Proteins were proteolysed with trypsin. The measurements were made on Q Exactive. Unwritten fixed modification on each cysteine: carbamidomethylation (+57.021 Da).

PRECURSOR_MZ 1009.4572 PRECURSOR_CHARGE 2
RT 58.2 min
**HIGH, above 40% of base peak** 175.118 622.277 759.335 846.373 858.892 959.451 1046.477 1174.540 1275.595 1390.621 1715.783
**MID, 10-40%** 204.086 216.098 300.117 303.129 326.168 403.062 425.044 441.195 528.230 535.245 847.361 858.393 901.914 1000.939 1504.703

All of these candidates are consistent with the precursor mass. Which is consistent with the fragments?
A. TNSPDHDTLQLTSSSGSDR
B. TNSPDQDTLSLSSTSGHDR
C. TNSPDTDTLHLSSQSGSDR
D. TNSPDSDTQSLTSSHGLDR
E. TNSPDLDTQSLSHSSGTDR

E, i.e. TNSPDLDTQSLSHSSGTDR. Ion types: b and y; matched: 6 for A, 10 for B, 6 for C, 6 for D and 15 for E.

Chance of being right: 0.99
Annotation: 1275.595: y12 | 1046.477: y10 | 846.373: y8 | 1390.621: y13 | 622.277: y6 | 175.118: y1 | 759.335: y7 | 1174.540: y11 | 959.451: y9 | 858.892: y16++ M+1 | 1715.783: y16 | 216.098: b2 | 858.393: y16++ | 441.195: internal PDLD | 303.129: b3 | 901.914: y17++ | 535.245: y5 | 1000.939: p-NH3++ | 326.168: internal PDL | 300.117: internal SPD